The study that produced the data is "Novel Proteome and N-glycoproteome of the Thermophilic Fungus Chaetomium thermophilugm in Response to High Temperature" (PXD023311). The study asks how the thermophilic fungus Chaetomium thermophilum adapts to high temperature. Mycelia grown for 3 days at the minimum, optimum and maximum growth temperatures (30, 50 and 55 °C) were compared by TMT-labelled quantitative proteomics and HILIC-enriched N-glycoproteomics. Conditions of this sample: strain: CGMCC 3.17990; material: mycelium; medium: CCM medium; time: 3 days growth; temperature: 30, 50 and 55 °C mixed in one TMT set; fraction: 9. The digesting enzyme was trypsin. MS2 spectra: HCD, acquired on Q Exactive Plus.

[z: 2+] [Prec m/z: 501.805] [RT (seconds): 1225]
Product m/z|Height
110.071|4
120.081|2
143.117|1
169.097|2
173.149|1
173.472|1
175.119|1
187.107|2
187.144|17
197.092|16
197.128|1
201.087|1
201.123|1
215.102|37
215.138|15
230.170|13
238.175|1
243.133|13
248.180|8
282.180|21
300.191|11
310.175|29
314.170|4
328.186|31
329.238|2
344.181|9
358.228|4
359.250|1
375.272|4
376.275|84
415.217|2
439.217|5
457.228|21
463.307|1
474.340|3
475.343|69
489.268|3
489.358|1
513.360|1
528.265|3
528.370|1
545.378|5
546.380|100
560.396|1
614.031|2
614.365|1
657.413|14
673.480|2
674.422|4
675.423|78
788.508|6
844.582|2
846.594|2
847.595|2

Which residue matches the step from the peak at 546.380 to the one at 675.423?
The peaks are 129.043 apart, matching glutamate (E) with residue mass 129.043.

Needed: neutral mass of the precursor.
1001.595 Da = 2 × (m/z − 1.00728).

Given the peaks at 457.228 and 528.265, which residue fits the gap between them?
Subtraction gives 71.037, which matches the residue mass of alanine (A) (71.037).

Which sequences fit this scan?
[Acetyl]-ATLEAVK[TMT6plex] (high)

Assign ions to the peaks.
a2 (187.107); TL-28 internal (187.144); b2-18 (197.092); TL-18 internal (197.128); EA internal (201.087); b2 (215.102); TL internal (215.138); cleaved tag (230.170); LE internal (243.133); a3 (300.191); b3-18 (310.175); LEA internal (314.170); b3 (328.186); TLE internal (344.181); y1-17 (359.250); y1 (376.275); TLEA internal (415.217); b4-18 (439.217); b4 (457.228); y2 (475.343); b5 (528.265); y3-18 (528.370); y3 (546.380); y4-18 (657.413); y4 (675.423); y5 (788.508)

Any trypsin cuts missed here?
None.

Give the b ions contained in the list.
b2, b3, b4 and b5.

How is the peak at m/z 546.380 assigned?
The signal at m/z 546.380 is annotated y3: the last 3 residues (AVK), charge 1+.

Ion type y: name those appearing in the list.
y1, y2, y3, y4 and y5.